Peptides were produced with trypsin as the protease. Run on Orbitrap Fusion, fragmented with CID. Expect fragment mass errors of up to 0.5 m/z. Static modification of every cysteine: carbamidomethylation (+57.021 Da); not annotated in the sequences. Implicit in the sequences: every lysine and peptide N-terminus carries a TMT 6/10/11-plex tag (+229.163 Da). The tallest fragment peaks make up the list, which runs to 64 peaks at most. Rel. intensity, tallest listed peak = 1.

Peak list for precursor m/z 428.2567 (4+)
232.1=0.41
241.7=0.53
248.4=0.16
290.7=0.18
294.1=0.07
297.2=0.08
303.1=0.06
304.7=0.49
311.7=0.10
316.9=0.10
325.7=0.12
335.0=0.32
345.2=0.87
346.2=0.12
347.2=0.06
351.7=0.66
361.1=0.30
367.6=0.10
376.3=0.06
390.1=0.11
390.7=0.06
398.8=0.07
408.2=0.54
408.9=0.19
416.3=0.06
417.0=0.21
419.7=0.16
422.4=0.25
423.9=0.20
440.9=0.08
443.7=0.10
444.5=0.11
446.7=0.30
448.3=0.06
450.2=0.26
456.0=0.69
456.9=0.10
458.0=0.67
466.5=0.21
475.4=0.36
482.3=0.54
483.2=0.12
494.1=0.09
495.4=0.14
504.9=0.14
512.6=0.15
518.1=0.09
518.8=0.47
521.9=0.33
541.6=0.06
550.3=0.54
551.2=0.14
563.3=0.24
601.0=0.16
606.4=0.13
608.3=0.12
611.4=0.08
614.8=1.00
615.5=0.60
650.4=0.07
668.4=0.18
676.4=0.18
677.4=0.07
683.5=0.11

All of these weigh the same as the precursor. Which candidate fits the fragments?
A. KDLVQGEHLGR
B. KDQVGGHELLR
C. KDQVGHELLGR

A
Count of matched b and y ions: 21 for A, 10 for B and 13 for C.

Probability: 0.99
Peak labels: y2 232.1, y3 345.2, y4 482.3, y5 611.4, y6 668.4, y6^2+ 335.0, y7^2+ 398.8, y8^2+ 448.3, y9^2+ 504.9, b2^2+ 351.7, b4^2+ 458.0, b5^2+ 521.9, b6^2+ 550.3, b7^2+ 614.8, b8^2+ 683.5, y6-H2O 650.4, precursor-H2O^4+ 423.9, y4 iso1 483.2